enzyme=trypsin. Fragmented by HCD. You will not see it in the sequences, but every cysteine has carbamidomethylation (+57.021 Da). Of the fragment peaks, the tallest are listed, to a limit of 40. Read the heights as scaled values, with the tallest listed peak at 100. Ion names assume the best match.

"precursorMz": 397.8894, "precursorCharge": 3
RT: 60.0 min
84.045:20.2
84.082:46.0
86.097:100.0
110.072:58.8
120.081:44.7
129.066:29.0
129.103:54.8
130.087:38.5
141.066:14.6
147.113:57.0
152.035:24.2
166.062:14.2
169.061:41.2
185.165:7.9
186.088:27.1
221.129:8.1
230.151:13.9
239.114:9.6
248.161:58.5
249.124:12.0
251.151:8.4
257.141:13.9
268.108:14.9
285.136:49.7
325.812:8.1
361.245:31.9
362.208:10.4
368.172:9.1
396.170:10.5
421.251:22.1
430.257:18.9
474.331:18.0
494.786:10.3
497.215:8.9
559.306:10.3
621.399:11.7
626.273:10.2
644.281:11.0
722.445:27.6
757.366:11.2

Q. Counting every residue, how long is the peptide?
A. It has 10 residues.

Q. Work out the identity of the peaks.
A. 84.05 is imm. Q-17, 84.08 is imm. K-17, 86.10 is imm. L/I, 110.07 is imm. H, 120.08 is imm. F, 129.10 is y1-18, 130.09 is y1-17, 147.11 is y1, 169.06 is b2-17, 186.09 is b2, 221.13 is int TF-28, 230.15 is y2-18, 239.11 is int HT, 248.16 is y2, 249.12 is int TF, 257.14 is int FH-28, 285.14 is int FH, 361.25 is y3, 362.21 is int TFL, 421.25 is y7-18^2, 430.26 is y7^2, 474.33 is y4, 494.79 is y8-18^2, 559.31 is y9-17^2, 621.40 is y5, 722.45 is y6

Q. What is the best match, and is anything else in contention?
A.
1. GQFHTFLLTK [0.99]

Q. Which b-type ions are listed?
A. b2.

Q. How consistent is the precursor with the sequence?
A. m/z calculated: 397.8889. Resulting error: +1.3 ppm.

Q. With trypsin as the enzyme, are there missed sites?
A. None present.

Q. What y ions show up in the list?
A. y1, y2, y3, y4, y5, y6 and y7.